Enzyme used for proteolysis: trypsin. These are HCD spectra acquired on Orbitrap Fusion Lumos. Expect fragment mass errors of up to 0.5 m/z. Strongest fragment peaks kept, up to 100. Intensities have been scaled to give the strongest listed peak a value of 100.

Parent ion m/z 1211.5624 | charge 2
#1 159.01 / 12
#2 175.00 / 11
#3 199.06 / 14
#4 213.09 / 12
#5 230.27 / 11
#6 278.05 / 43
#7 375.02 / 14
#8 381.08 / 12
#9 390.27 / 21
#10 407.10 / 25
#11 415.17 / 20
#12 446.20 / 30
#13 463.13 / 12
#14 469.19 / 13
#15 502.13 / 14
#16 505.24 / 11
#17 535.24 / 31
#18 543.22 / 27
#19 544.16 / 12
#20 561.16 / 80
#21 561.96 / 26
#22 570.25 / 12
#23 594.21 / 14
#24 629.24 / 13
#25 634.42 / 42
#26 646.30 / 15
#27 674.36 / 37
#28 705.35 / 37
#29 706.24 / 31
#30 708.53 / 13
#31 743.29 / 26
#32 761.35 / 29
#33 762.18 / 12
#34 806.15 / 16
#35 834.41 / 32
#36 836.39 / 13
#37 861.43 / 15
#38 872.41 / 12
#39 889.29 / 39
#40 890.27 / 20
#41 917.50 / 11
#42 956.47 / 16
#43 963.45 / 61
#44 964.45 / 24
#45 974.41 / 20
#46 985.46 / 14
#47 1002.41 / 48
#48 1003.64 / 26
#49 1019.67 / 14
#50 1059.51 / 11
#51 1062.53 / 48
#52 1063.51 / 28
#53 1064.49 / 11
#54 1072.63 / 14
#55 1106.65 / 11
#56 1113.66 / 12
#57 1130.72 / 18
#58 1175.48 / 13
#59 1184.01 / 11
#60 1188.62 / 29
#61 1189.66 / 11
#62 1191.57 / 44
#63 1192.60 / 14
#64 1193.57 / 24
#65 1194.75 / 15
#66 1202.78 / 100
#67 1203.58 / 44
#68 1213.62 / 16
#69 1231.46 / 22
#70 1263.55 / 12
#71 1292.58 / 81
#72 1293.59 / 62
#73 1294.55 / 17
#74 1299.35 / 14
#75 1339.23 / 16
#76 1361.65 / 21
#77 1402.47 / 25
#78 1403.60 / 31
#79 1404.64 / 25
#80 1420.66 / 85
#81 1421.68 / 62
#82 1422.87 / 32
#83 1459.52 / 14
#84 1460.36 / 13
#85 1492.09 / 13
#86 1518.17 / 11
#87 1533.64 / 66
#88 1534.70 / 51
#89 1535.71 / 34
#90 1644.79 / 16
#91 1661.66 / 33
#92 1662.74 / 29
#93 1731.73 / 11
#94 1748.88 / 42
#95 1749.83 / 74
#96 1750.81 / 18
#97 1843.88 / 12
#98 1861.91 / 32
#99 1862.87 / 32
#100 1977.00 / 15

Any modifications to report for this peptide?
Negative.

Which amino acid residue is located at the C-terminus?
That is arginine (R).

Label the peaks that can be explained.
175.00: y1, 278.05: y2, 407.10: y3, 535.24: y4, 634.42: y5, 705.35: y6, 834.41: y7, 963.45: y8, 1062.53: y9, 1191.57: y10, 1292.58: y11, 1420.66: y12, 1533.64: y13, 1661.66: y14, 1748.88: y15, 1861.91: y16, 1977.00: y17, 446.20: b4, 561.16: b5, 674.36: b6, 761.35: b7, 889.29: b8, 1002.41: b9, 1403.60: y12-17, 1644.79: y14-17, 1843.88: y16-18, 543.22: b5-18, 743.29: b7-18, 872.41: b8-17, 985.46: b9-17, 1213.62: b11-18, 646.30: a6, 861.43: a8, 974.41: a9, 1202.78: p-18^2, 561.96: b5 M+1, 762.18: b7 M+1, 890.27: b8 M+1, 964.45: y8 M+1, 1063.51: y9 M+1, 1192.60: y10 M+1, 1293.59: y11 M+1, 1404.64: y12-17 M+1, 1421.68: y12 M+1, 1534.70: y13 M+1, 1662.74: y14 M+1, 1862.87: y16 M+1

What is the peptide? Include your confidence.
KMDADLSQLQTEVEEAVQECR
Match confidence: very strong

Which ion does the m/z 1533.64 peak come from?
The ion observed at m/z 1533.64 is y13. It represents the last 13 residues (LQTEVEEAVQECR), charge 1+.

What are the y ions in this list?
y1, y2, y3, y4, y5, y6, y7, y8, y9, y10, y11, y12, y13, y14, y15, y16 and y17.

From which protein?
Myosin-7 (MYH7, P12883), residues 1729 to 1749.

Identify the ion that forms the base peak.
The peak at m/z 1202.78 is the ion p-18^2, which here means the whole peptide after loss of water.